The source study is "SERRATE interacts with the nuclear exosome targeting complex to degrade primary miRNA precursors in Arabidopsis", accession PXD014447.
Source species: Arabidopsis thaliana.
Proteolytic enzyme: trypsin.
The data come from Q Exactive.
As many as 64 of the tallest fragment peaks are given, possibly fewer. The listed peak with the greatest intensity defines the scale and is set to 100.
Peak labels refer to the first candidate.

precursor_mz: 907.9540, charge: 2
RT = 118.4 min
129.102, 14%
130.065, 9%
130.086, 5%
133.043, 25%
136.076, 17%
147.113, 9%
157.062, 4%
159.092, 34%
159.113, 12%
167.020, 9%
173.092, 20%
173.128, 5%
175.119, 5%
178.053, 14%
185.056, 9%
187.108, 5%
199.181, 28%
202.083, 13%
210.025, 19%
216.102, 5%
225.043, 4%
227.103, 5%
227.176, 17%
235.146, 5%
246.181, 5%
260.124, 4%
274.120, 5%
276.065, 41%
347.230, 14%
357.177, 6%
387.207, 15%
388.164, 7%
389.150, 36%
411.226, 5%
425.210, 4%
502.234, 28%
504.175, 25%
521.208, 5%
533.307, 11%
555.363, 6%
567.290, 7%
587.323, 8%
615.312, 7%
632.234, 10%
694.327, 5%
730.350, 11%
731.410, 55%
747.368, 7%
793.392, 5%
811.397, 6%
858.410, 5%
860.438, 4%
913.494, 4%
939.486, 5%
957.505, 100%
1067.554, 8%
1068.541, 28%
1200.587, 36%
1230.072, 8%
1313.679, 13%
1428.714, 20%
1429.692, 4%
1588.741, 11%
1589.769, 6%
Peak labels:
| m/z | ion |
|---|---|
| 147.113 | y1 +K |
| 246.181 | y2 +V |
| 347.230 | y3 +T |
| 533.307 | y4 +W |
| 731.410 | y6 +PT |
| 860.438 | y7 +E |
| 957.505 | y8 +P |
| 1200.587 | y10 +DQ |
| 1313.679 | y11 +L |
| 1428.714 | y12 +D |
| 1588.741 | y13 +C[Carbamidomethyl] |
| 227.176 | b2 +LL |
| 387.207 | b3 +C[Carbamidomethyl] |
| 502.234 | b4 +D |
| 615.312 | b5 +L |
| 730.350 | b6 +D |
| 858.410 | b7 +Q |
| 129.102 | y1-H2O |
| 130.086 | y1-NH3 |
| 939.486 | y8-H2O |
| 1067.554 | y9-H2O |
| 1068.541 | y9-NH3 |
| 199.181 | a2 |
| 587.323 | a5 |
| 227.103 | int PE |
| 274.120 | int LC[Carbamidomethyl] |
| 276.065 | int C[Carbamidomethyl]D |
| 357.177 | int LDQ |
| 389.150 | int LC[Carbamidomethyl]D |
| 504.175 | int C[Carbamidomethyl]DLD |
| 133.043 | C(cam) immonium |
| 159.092 | W immonium |
Match: LLC[Carbamidomethyl]DLDQPEPTWTVK
ID confidence: secure
Other candidates: -
Chemical formula: C81H127N19O26S
Calculated monoisotopic mass: 1813.8920 Da
Precursor error: +0.8 ppm
Bond coverage: 12 of 14
Protein: Mediator of RNA polymerase II transcription subunit 18 (MED18, Q9SJZ6)
Residues: 56-70
Neutral mass: 1813.893 Da